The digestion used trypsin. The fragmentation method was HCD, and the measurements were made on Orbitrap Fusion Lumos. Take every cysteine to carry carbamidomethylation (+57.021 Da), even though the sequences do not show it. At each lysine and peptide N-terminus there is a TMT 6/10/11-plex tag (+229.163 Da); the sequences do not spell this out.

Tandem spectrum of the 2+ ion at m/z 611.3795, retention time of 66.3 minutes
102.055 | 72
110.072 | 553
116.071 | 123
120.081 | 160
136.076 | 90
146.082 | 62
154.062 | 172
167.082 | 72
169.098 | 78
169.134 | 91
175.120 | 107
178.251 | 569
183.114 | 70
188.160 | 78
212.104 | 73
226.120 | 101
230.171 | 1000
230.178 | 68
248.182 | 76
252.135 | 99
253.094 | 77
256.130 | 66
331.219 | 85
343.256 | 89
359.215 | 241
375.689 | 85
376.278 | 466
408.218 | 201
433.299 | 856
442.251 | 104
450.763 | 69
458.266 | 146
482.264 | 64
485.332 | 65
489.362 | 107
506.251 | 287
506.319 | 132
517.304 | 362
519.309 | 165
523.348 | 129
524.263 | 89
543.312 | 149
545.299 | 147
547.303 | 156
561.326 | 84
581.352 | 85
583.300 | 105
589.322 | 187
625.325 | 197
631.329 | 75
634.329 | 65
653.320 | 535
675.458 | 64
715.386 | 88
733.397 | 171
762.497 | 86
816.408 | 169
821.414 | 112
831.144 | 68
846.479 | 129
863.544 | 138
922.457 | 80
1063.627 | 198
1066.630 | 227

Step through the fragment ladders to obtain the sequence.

The precursor ion (m/z 611.3795, charge 2+) has a neutral mass of 1220.744 Da.

Here is the y series, read from the C-terminus and starting from water plus a proton (19.018):
y1 376.278: +357.260 = K(+229.16)
y2 489.362: +113.084 = L/I
y(n) 675.458: +186.096 = maybe W, or S + V; order not shown
y(n) 762.497: +87.039 = S
y(n) 863.544: +101.047 = T
What remains between the final y ion and the whole peptide (MH+)? 358.21 = E with the terminal +229.16

b-ion ladder, read starting at the N-terminus, from a single proton (1.007):
b1 359.215: +358.208 = E with the terminal +229.16
b(n) 634.329: +275.114 = maybe F + Q; order not shown
b(n) 733.397: +99.068 = V
b(n) 846.479: +113.082 = L/I
The whole peptide (MH+ - H2O) lies 357.26 above the last b ion, matching K(+229.16)

The complement of y 675.458 lies 87.03 from b 634.329: S

Calculated mass 1220.738 Da; matched peptide ETSSVLK. Telling L from I takes more than these masses.

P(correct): 99%
Fragment ions: y1+ 376.278, y2+ 489.362, y4+ 675.458, y5+ 762.497, y6+ 863.544, b1+ 359.215, b4+ 634.329, b5+ 733.397, b6+ 846.479, b2-H2O+ 442.251, b5-H2O+ 715.386, a1+ 331.219, imm E 102.055, cleaved tag 230.171